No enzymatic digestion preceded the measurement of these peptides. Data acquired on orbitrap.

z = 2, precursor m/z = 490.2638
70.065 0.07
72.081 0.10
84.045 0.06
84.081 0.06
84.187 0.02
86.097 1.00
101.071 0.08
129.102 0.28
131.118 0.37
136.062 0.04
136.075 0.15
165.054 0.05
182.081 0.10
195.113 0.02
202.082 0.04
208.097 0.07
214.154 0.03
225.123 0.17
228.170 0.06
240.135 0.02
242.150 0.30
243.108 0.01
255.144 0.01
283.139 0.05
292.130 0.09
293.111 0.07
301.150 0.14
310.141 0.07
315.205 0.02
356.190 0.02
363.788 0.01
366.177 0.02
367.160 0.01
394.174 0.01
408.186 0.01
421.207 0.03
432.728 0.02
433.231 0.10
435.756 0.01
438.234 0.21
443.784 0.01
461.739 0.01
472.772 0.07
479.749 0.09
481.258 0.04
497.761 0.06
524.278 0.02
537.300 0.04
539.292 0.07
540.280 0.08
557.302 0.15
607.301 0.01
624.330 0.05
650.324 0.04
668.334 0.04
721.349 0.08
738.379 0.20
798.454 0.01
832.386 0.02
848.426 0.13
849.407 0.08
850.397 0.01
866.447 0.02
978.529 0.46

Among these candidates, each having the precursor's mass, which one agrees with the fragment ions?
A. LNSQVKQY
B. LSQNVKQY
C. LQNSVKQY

LQNSVKQY (C).

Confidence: very high
Labelled peaks: {"72.081": "imm V", "84.045": "imm Q-NH3", "84.081": "imm K-NH3", "86.097": "imm L/I", "101.071": "imm Q", "136.075": "imm Y", "182.081": "y1", "202.082": "int NS", "214.154": "a2", "225.123": "b2-NH3", "228.170": "int VK", "242.150": "b2", "243.108": "int QN", "283.139": "int NSV-H2O", "292.130": "y2-H2O", "293.111": "y2-NH3", "301.150": "int NSV", "310.141": "y2", "315.205": "int SVK", "356.190": "b3", "421.207": "y3-NH3", "438.234": "y3", "481.258": "precursor-H2O 2+", "524.278": "b5-H2O", "537.300": "y4", "607.301": "y5-NH3", "624.330": "y5", "721.349": "y6-NH3", "738.379": "y6", "798.454": "b7", "848.426": "y7-H2O", "849.407": "y7-NH3", "866.447": "y7"}